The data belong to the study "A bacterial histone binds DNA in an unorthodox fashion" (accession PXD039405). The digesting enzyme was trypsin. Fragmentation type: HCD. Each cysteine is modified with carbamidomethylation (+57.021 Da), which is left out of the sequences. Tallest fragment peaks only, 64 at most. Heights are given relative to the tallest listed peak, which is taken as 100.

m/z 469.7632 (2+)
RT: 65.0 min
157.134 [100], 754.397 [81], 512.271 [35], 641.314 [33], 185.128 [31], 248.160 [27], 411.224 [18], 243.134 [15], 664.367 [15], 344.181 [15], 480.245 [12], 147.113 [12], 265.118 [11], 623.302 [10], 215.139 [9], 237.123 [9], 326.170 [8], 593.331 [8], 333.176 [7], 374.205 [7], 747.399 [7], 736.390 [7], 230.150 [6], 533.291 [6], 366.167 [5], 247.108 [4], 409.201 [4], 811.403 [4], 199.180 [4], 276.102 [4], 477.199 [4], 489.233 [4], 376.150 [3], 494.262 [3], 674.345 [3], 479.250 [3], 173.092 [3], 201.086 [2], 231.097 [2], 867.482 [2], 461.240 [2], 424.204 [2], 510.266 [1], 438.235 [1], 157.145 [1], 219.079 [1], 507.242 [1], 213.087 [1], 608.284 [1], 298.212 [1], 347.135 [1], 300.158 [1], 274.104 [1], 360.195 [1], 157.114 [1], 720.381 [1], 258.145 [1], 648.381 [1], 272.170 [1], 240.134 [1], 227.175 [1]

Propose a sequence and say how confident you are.
1. AILETYTK (prob. 99%)

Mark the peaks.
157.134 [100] a2, 754.397 [81] y6, 512.271 [35] y4, 641.314 [33] y5, 185.128 [31] b2, 248.160 [27] y2, 411.224 [18] y3, 243.134 [15] int(LE), 664.367 [15] n/a, 344.181 [15] int(LET), 480.245 [12] n/a, 147.113 [12] y1, 265.118 [11] int(TY), 623.302 [10] y5-H2O, 215.139 [9] int(LE-CO), 237.123 [9] int(TY-CO), 326.170 [8] int(LET-H2O), 593.331 [8] n/a, 333.176 [7] n/a, 374.205 [7] n/a, 747.399 [7] n/a, 736.390 [7] y6-H2O, 230.150 [6] y2-H2O, 533.291 [6] n/a, 366.167 [5] int(TYT), 247.108 [4] int(TY-H2O), 409.201 [4] n/a, 811.403 [4] n/a, 199.180 [4] int(IL-CO), 276.102 [4] n/a, 477.199 [4] n/a, 489.233 [4] n/a, 376.150 [3] n/a, 494.262 [3] y4-H2O, 674.345 [3] n/a, 479.250 [3] n/a, 173.092 [3] n/a, 201.086 [2] n/a, 231.097 [2] int(ET), 867.482 [2] y7, 461.240 [2] n/a, 424.204 [2] n/a, 510.266 [1] n/a, 438.235 [1] n/a, 157.145 [1] n/a, 219.079 [1] n/a, 507.242 [1] int(LETY), 213.087 [1] int(ET-H2O), 608.284 [1] n/a, 298.212 [1] b3, 347.135 [1] n/a, 300.158 [1] n/a, 274.104 [1] n/a, 360.195 [1] n/a, 157.114 [1] n/a, 720.381 [1] n/a, 258.145 [1] n/a, 648.381 [1] n/a, 272.170 [1] n/a, 240.134 [1] n/a, 227.175 [1] int(IL)

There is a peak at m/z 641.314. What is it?
At m/z 641.314: y5, corresponding to the last 5 residues (ETYTK), charge 1+.

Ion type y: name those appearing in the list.
y1, y2, y3, y4, y5, y6 and y7.

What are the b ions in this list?
b2 and b3.